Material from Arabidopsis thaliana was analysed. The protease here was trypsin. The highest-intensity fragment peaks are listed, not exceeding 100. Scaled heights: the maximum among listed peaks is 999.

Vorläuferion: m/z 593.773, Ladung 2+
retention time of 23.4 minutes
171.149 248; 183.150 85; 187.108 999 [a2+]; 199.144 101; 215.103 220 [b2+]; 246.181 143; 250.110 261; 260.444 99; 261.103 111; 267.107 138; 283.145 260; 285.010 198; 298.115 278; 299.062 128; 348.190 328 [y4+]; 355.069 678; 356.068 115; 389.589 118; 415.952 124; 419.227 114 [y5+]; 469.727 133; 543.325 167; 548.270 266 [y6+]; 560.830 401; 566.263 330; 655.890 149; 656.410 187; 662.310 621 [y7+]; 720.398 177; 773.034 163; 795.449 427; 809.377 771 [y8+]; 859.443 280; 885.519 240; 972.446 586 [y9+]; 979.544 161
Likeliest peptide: DVYFNEASGGK
Confidence: 99%
PTMs: none | Calculated monoisotopic mass: 1185.5302 Da | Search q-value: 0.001 | Neutral mass: 1185.531 Da | Stretches of unproven order: D1-V2, S8-K11